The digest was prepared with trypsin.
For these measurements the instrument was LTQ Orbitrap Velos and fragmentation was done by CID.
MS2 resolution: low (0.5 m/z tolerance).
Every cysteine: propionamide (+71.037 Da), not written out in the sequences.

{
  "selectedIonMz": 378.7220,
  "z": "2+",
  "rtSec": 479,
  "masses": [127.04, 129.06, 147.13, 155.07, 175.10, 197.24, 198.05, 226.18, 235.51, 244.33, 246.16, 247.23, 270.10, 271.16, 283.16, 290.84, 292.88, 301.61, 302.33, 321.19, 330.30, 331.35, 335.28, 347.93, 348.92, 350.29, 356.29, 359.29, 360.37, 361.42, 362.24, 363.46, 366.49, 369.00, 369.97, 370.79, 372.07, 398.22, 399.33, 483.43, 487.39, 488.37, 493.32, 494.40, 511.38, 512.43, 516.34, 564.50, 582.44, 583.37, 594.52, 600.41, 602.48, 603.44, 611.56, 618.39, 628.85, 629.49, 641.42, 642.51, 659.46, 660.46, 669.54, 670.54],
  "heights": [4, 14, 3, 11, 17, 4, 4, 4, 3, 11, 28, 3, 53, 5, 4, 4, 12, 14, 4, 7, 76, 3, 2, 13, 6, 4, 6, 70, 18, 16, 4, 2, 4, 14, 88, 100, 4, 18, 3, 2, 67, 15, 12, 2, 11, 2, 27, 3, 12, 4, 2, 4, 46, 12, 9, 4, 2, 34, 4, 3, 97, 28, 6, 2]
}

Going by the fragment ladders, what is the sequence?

Converting the precursor at m/z 378.7220 (2+) to neutral mass gives 755.429 Da.

Stepping through the y ions from the C-terminus, beginning from water plus a proton (19.018):
y1 175.10: +156.08 = R
y2 246.16: +71.06 = A
y3 359.29: +113.13 = L/I
y4 487.39: +128.10 = K/Q
y5 602.48: +115.09 = D
y6 659.46: +56.98 = G
From the last y ion to the intact peptide (MH+): 96.98 = P

Reading the b ions from the N-terminus, with a proton (1.007) as the start:
b2 155.07: +154.06 = a mass that would fit G + P
b3 270.10: +115.03 = D
b4 398.22: +128.12 = K/Q
b5 511.38: +113.16 = L/I
b6 582.44: +71.06 = A
Subtract the last b ion from the whole peptide (MH+, less water): 155.99 = R

The matched peptide reads PGDKLAR and has a calculated mass of 755.429 Da. Caveat: nothing in these steps tells L from I or K from Q.

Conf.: 0.99
Identified fragments: 175.10 = y1, 246.16 = y2, 359.29 = y3, 487.39 = y4, 244.33 = y4++, 602.48 = y5, 659.46 = y6, 330.30 = y6++, 155.07 = b2, 270.10 = b3, 398.22 = b4, 511.38 = b5, 582.44 = b6, 292.88 = y5-H2O++, 641.42 = y6-H2O, 493.32 = b5-H2O, 127.04 = a2, 369.97 = parent-H2O++, 360.37 = y3 M+1, 399.33 = b4 M+1, 488.37 = y4 M+1, 512.43 = b5 M+1, 583.37 = b6 M+1, 603.44 = y5 M+1, 660.46 = y6 M+1